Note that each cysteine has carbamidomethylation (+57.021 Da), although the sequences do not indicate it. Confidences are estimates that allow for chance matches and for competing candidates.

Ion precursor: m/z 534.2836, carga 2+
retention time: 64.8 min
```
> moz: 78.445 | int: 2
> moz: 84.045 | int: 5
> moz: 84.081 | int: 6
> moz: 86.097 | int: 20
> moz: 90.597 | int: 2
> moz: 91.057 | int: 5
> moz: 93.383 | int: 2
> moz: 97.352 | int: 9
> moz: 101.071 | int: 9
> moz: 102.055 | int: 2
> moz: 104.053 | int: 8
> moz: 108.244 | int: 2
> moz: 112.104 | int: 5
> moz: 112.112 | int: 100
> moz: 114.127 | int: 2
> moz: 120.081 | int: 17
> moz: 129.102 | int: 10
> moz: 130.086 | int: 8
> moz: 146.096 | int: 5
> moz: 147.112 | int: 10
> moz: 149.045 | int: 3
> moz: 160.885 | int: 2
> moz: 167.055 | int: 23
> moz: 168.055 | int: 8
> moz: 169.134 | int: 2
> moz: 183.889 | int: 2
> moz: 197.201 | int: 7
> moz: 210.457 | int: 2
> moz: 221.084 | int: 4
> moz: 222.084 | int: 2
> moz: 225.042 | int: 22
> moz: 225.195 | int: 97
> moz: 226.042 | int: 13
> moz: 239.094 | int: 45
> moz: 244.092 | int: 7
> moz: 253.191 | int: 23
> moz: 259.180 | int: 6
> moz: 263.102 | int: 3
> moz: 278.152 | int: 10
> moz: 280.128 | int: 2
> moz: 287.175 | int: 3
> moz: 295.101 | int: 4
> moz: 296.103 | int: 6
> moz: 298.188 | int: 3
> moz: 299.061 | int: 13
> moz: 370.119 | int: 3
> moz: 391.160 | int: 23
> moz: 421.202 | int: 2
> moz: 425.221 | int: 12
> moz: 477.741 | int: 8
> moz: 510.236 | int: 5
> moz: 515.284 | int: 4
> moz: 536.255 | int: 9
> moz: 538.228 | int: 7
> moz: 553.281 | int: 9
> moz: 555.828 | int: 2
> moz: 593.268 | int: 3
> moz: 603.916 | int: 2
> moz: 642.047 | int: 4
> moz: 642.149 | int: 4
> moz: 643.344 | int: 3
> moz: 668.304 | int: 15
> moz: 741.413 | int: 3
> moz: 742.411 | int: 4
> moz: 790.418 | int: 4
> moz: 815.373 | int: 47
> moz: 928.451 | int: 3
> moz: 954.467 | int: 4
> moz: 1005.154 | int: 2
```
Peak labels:
* 147.112 = y1 +K
* 278.152 = y2 +M
* 425.221 = y3 +F
* 553.281 = y4 +Q
* 668.304 = y5 +D
* 815.373 = y6 +F
* 928.451 = y7 +L
* 253.191 = b2 +(+26.02)-LL
* 515.284 = b4 +FD
* 643.344 = b5 +Q
* 790.418 = b6 +F
* 129.102 = y1-H2O
* 130.086 = y1-NH3
* 536.255 = y4-NH3
* 112.112 = a1
* 225.195 = a2
* 244.092 = internal DQ
* 263.102 = internal FD
* 391.160 = internal FDQ
* 538.228 = internal FDQF
* 84.045 = imm Q-NH3
* 84.081 = imm K-NH3
* 86.097 = imm L/I
* 101.071 = imm Q
* 104.053 = imm M
* 120.081 = imm F
Top candidate: (+26.02)-LLFDQFMK
Posterior probability: 75%

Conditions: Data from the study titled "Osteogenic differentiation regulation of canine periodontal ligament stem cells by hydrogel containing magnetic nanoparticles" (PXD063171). Taxonomy: Canis lupus lupus. Sample conditions: material: periodontal ligament stem cells. Digestion: trypsin. Mass spectrometer: Q Exactive.